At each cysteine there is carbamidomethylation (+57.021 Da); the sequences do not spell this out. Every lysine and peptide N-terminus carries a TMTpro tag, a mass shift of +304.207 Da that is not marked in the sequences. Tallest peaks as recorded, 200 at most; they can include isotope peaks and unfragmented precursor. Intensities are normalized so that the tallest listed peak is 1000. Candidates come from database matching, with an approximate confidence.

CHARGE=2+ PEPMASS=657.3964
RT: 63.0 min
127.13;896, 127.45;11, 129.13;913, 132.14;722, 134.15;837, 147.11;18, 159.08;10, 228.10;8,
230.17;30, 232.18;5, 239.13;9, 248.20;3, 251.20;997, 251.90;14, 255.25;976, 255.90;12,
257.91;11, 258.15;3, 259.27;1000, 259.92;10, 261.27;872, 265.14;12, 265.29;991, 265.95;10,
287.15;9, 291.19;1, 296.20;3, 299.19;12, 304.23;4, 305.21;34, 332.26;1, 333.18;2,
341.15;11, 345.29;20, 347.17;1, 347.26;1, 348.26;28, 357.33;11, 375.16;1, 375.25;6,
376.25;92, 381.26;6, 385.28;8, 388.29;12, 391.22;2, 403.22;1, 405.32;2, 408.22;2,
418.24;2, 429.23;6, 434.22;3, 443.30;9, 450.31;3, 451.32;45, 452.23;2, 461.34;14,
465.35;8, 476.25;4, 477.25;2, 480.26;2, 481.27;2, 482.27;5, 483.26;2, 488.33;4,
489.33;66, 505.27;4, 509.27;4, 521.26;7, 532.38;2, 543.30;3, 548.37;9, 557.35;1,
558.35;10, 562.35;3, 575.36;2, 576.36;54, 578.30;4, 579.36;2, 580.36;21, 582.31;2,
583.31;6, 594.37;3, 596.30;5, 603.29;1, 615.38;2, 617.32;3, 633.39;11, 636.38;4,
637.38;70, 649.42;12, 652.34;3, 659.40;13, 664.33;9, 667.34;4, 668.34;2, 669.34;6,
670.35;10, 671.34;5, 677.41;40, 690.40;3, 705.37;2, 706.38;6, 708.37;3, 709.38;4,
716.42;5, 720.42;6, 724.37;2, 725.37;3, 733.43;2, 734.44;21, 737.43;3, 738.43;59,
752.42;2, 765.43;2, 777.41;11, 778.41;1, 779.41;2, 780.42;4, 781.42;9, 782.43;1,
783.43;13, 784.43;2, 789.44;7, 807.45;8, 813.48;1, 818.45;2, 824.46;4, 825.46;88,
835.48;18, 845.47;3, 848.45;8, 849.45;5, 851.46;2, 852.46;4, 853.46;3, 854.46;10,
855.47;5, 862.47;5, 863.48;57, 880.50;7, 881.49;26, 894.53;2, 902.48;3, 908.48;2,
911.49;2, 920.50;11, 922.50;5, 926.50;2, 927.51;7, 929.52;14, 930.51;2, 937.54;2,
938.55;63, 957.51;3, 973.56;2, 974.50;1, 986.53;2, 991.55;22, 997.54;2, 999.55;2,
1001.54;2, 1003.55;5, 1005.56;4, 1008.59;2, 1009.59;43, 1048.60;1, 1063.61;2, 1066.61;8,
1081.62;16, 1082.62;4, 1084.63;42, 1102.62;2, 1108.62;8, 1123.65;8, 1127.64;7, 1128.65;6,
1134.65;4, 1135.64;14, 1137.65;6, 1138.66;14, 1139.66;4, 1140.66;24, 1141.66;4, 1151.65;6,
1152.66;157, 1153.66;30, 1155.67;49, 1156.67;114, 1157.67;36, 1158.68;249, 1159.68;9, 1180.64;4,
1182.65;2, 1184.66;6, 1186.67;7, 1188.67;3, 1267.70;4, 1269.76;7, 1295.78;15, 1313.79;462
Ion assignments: 451.32 = y1 +K | 580.36 = y2 +E | 637.38 = y3 +G | 738.43 = y4 +T | 825.46 = y5 +S | 938.55 = y6 +L | 376.25 = b1 +A | 489.33 = b2 +L | 576.36 = b3 +S | 677.41 = b4 +T | 734.44 = b5 +G | 863.48 = b6 +E | 562.35 = y2-H2O | 720.42 = y4-H2O | 807.45 = y5-H2O | 558.35 = b3-H2O | 659.40 = b4-H2O | 716.42 = b5-H2O | 845.47 = b6-H2O | 348.26 = a1 | 461.34 = a2 | 548.37 = a3 | 649.42 = a4 | 835.48 = a6 | 1313.79 = parent | 305.21 = intact tag | 127.13 = reporter | 129.13 = reporter | 132.14 = reporter | 134.15 = reporter
Interpretation: ALSTGEK
Est. probability: 90%
PTMs: only the fixed ones
Elemental formula: C45[13C]14H102N10[15N]4O18
Monoisotopic mass: 1312.7848 Da
Error: -5.0 ppm
Bonds covered: 6 of 6
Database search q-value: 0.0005
Stretches of unproven order: none

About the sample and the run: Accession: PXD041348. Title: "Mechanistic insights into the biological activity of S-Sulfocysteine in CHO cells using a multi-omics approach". In terms of species, the sample is from Cricetulus griseus. The study examines how S-sulfocysteine, a cysteine derivative used in feeds, is taken up and metabolized by antibody-producing CHO-K1 GS cells during a fed-batch process. Cells fed cysteine or S-sulfocysteine were sampled over culture days for metabolomics and TMT-based proteomics. These runs are high-pH fractions of one TMT-multiplexed day-10 proteome sample. Sample details: run type: fraction series; strain: CHO-K1 GS; material: cells; extract: tryptic peptides, high pH reversed-phase fraction; fraction: fraction 3. Digestion was done with trypsin. The experiment used timsTOF Pro as its mass spectrometer.